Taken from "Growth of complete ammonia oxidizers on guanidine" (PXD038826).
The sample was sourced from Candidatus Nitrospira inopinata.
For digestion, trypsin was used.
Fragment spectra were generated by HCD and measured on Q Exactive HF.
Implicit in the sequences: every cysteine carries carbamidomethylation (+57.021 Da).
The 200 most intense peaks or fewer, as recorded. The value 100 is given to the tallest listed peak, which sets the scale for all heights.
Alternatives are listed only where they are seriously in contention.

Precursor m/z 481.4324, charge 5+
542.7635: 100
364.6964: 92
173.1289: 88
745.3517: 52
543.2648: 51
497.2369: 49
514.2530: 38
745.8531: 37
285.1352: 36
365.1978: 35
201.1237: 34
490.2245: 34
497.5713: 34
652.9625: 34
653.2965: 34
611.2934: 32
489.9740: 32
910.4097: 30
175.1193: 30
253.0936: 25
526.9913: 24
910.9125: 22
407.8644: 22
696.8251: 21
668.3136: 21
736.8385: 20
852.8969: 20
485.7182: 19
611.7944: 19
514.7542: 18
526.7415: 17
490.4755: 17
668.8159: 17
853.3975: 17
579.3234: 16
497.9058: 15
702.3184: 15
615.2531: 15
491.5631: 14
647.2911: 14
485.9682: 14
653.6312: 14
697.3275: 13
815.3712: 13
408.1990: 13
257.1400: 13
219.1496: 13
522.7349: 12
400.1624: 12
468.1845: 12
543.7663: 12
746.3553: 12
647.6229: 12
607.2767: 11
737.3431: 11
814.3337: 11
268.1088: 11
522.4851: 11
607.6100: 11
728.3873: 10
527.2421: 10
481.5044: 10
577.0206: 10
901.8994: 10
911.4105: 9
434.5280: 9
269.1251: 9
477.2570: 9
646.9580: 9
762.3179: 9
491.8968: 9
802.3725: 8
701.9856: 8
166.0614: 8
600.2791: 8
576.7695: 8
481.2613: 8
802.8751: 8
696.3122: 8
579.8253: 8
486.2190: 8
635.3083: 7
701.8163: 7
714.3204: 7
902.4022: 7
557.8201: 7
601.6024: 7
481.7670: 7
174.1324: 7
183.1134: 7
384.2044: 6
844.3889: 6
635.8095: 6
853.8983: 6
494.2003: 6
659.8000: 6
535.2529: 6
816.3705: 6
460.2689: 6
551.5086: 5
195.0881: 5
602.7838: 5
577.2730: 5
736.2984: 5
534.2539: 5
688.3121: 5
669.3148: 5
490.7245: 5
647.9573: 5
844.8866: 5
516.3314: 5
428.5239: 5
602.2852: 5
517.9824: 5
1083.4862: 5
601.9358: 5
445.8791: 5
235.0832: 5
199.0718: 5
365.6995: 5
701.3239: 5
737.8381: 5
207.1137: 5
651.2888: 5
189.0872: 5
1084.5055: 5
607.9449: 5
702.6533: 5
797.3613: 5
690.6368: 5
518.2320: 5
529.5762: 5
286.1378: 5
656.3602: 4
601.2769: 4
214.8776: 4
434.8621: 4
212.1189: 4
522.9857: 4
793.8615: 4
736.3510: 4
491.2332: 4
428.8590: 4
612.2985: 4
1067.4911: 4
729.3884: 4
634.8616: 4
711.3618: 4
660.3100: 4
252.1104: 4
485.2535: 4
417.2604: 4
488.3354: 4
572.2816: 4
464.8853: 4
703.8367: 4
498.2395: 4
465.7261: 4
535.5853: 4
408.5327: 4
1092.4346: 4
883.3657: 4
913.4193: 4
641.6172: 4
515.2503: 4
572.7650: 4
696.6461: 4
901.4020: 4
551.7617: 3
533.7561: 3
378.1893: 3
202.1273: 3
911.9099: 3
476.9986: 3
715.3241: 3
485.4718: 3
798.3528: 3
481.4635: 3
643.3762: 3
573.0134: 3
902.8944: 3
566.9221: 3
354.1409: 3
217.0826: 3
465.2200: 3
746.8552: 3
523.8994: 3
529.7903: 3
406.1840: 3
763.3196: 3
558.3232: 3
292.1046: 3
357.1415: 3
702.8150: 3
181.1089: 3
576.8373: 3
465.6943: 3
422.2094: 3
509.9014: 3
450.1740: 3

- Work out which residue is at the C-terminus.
  Arginine (R).

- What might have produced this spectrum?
    VTVFHDTNPGNHGPSDSFYRR: confident, 99%

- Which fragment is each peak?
  175.1193,y(1)
728.3873,y(5)
364.6964,y(5)++
422.2094,y(6)++
465.7261,y(7)++
514.2530,y(8)++
542.7635,y(9)++
611.2934,y(10)++
407.8644,y(10)+++
668.3136,y(11)++
445.8791,y(11)+++
696.8251,y(12)++
464.8853,y(12)+++
745.3517,y(13)++
497.2369,y(13)+++
802.3725,y(14)++
535.2529,y(14)+++
852.8969,y(15)++
910.4097,y(16)++
607.2767,y(16)+++
652.9625,y(17)+++
701.9856,y(18)+++
201.1237,b(2)
660.3100,b(12)++
477.2570,y(3)-NH3
711.3618,y(5)-NH3
913.4193,y(7)-NH3
1067.4911,y(9)-NH3
533.7561,y(9)-H2O++
534.2539,y(9)-NH3++
602.2852,y(10)-H2O++
602.7838,y(10)-NH3++
659.8000,y(11)-NH3++
688.3121,y(12)-NH3++
736.3510,y(13)-H2O++
736.8385,y(13)-NH3++
793.8615,y(14)-NH3++
844.3889,y(15)-NH3++
901.4020,y(16)-H2O++
901.8994,y(16)-NH3++
183.1134,b(2)-H2O
173.1289,a(2)
189.0872,internal DT-CO
195.0881,internal HG
199.0718,internal DT-H2O
217.0826,internal DT
252.1104,internal NH
253.0936,internal HD
257.1400,internal FH-CO
269.1251,internal NPG
285.1352,internal FH
354.1409,internal HDT
357.1415,internal GPSD
384.2044,internal VFH
400.1624,internal FHD
406.1840,internal PGNH
468.1845,internal HDTN
485.2535,internal TVFH
174.1324,a(2) M+1
202.1273,b(2) M+1
286.1378,internal FH M+1
365.1978,y(5)++ M+1
365.6995,y(5)++ M+2
408.1990,y(10)+++ M+1
408.5327,y(10)+++ M+2
465.2200,y(12)+++ M+1
497.5713,y(13)+++ M+1
497.9058,y(13)+++ M+2
498.2395,y(13)+++ M+3
514.7542,y(8)++ M+1
535.5853,y(14)+++ M+1
543.2648,y(9)++ M+1
543.7663,y(9)++ M+2
607.6100,y(16)+++ M+1
607.9449,y(16)+++ M+2
611.7944,y(10)++ M+1
612.2985,y(10)++ M+2
653.2965,y(17)+++ M+1
653.6312,y(17)+++ M+2
668.8159,y(11)++ M+1
669.3148,y(11)++ M+2
697.3275,y(12)++ M+1
702.3184,y(18)+++ M+1
702.6533,y(18)+++ M+2
729.3884,y(5) M+1
737.3431,y(13)-NH3++ M+1
737.8381,y(13)-NH3++ M+2
745.8531,y(13)++ M+1
746.3553,y(13)++ M+2
746.8552,y(13)++ M+3
802.8751,y(14)++ M+1
844.8866,y(15)-NH3++ M+1
853.3975,y(15)++ M+1
853.8983,y(15)++ M+2
902.4022,y(16)-NH3++ M+1
910.9125,y(16)++ M+1
911.4105,y(16)++ M+2
911.9099,y(16)++ M+3